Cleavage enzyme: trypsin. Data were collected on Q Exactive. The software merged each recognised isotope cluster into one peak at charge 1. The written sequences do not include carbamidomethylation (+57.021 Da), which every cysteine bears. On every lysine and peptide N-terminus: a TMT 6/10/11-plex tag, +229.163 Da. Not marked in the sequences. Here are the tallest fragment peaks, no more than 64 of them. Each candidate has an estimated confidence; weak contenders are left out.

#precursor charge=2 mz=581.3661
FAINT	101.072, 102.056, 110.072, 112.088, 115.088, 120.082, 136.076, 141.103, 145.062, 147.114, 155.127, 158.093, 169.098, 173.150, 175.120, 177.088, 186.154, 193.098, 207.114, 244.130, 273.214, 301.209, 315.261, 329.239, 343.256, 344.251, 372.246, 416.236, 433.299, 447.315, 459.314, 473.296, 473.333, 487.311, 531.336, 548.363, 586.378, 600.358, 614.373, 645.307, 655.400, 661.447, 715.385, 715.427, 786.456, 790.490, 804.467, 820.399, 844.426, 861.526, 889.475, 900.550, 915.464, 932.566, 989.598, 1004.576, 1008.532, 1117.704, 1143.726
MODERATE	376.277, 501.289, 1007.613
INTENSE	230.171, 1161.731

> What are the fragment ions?
immonium E 102.056
intact tag 230.171
a1 273.214
b1 301.209
a2 344.251
b2 372.246
y1 376.277
y2 447.315
a3 473.296
b3 501.289
y3-NH3 531.336
y3 548.363
a4 586.378
b4 614.373
y4 661.447
b5 715.427
b6 786.456
y5 790.490
y6 861.526
prec 1161.731

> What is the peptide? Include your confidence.
AAEITAK
Confidence: 0.99

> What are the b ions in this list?
b1, b2, b3, b4, b5 and b6.

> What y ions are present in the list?
y1, y2, y3, y4, y5 and y6.